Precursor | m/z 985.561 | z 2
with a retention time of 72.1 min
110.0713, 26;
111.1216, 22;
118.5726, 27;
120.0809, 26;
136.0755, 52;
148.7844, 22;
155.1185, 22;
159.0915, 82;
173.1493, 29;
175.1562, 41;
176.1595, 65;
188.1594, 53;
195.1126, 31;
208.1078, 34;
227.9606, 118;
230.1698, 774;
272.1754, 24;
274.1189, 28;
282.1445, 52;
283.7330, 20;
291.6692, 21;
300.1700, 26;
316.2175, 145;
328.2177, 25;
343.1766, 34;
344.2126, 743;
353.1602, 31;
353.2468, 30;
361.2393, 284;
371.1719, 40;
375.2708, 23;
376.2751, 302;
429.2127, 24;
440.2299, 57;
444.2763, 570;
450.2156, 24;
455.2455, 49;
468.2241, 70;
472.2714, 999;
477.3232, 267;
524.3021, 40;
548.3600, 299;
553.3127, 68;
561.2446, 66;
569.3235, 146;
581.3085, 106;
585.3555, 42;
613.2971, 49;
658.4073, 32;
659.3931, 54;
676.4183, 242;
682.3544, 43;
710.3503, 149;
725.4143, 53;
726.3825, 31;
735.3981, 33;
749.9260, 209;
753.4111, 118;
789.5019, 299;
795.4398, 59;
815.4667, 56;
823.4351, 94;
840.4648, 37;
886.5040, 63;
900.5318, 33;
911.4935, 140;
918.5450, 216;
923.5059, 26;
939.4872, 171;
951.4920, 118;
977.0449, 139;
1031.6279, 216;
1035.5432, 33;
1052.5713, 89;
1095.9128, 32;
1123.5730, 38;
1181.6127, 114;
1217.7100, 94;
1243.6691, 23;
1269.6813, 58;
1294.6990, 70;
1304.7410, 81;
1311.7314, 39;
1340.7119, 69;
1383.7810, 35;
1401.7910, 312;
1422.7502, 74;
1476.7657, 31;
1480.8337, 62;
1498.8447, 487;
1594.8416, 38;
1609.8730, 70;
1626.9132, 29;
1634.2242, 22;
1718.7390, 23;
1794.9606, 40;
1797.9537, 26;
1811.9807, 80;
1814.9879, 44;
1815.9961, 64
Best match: [TMT6plex]-NQPPSWLELQATK[TMT6plex]
Est. probability: 99%
Alternative assignments: none
Modified residues: a TMT 6/10/11-plex tag on the N-terminus and a TMT 6/10/11-plex tag on K13
Molecular formula: C84[13C]8H146N20[15N]2O25
Calculated mass: 1969.1039 Da
Bond coverage: 12 of 12
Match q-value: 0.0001
Protein match: Myosin-VIIa (ck, Q9V3Z6)
Location: 1233-1245
Protein's organism: Drosophila melanogaster
Neutral mass: 1969.107 Da
Order not shown by the fragments: none
Annotated peaks:
159.0915	W immonium
195.1126	int(PP)
230.1698	intact tag
272.1754	int(WL-28)
274.1189	int(SW)
282.1445	int(PPS)
300.1700	int(WL)
316.2175	a1
344.2126	b1
353.1602	int(PSW-18)
371.1719	int(PSW)
376.2751	y1
429.2127	int(WLE)
444.2763	a2
455.2455	b2-17
468.2241	int(PPSW)
472.2714	b2
477.3232	y2
548.3600	y3
569.3235	b3
581.3085	int(PPSWL)
613.2971	int(PSWLE)
658.4073	y4-18
659.3931	y4-17
676.4183	y4
710.3503	int(PPSWLE)
725.4143	a5
726.3825	int(PSWLEL)
735.3981	b5-18
749.9260	y11^2+
753.4111	b5
789.5019	y5
900.5318	y6-18
911.4935	a6
918.5450	y6
939.4872	b6
977.0449	parent-17^2+
1031.6279	y7
1035.5432	b7-17
1052.5713	b7
1181.6127	b8
1217.7100	y8
1294.6990	b9
1304.7410	y9
1383.7810	y10-18
1401.7910	y10
1422.7502	b10
1476.7657	b11-17
1480.8337	y11-18
1498.8447	y11
1594.8416	b12
1609.8730	y12-17
1626.9132	y12

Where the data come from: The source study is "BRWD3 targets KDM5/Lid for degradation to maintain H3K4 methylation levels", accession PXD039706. Source organism: Drosophila melanogaster. Experimental condition: material: embryos; time: 18-24 h after egg laying; extract: anti-HA immunoprecipitation; mixed conditions: BRWD3-HA IP and Oregon-R control IP, 3 replicates each. Cleavage enzyme: trypsin. MS instrument: Orbitrap Fusion | fragmentation: HCD.